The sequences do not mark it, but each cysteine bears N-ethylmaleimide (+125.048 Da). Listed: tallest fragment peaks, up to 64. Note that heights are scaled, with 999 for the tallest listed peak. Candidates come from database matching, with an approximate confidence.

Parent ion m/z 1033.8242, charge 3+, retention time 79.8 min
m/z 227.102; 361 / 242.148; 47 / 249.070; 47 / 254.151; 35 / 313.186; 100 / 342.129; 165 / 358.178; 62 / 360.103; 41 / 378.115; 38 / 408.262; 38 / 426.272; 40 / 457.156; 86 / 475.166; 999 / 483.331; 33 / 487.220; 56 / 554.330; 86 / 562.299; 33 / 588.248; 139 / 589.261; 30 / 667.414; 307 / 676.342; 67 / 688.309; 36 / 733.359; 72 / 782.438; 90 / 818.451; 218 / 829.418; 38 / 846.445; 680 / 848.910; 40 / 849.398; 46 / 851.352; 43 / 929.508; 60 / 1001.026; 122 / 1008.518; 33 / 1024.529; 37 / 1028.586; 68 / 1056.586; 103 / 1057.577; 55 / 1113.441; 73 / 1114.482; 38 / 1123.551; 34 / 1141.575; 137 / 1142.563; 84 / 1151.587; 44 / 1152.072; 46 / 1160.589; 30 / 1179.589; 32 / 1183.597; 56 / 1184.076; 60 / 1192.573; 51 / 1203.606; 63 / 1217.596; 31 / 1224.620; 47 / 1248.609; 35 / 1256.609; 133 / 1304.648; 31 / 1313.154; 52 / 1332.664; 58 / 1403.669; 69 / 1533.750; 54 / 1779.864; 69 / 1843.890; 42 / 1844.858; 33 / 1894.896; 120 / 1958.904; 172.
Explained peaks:
m/z 227.102: int PE
m/z 242.148: int IQ
m/z 249.070: y2
m/z 313.186: int PSK
m/z 342.129: int PED
m/z 358.178: b6-H2O 2+
m/z 360.103: y3-H2O
m/z 378.115: y3
m/z 426.272: int PSKI
m/z 457.156: y4-H2O
m/z 475.166: y4
m/z 483.331: int KIQL
m/z 487.220: int PIM(+15.99)E
m/z 554.330: int PSKIQ
m/z 562.299: b4
m/z 588.248: y5
m/z 667.414: int PSKIQL
m/z 676.342: b5
m/z 733.359: b6
m/z 818.451: a7
m/z 829.418: b7-NH3
m/z 846.445: b7
m/z 848.910: b14 2+
m/z 1028.586: a9
m/z 1056.586: b9
m/z 1123.551: y10-H2O
m/z 1141.575: y10
m/z 1183.597: b20-H2O 2+
m/z 1184.076: y20 2+
m/z 1192.573: b20 2+
m/z 1203.606: b10
m/z 1256.609: y11
m/z 1304.648: b22-NH3 2+
m/z 1313.154: b22 2+
m/z 1332.664: b11
m/z 1403.669: y12
m/z 1533.750: b13
m/z 1779.864: b15-CH4SO
m/z 1843.890: b15
m/z 1894.896: b16-CH4SO
m/z 1958.904: b16
Leading candidate: YRELNGLPIM(+15.99)ESNYFDPSKIQLPEDD
Confidence in the match: 99%
Competing matches: none close
Molecular formula: C137H207N33O47S
Calculated mass: 3098.4543 Da
Mass error: -1.1 ppm
Backbone bonds with an ion: 16 of 25
Protein match: NADH dehydrogenase [ubiquinone] 1 beta subcomplex subunit 11, mitochondrial (Ndufb11, A6JZT7)

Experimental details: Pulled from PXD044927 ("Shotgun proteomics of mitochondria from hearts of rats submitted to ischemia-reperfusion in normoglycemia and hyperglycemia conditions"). Sample organism: Rattus norvegicus. The digesting enzyme was trypsin. Run on Q Exactive HF.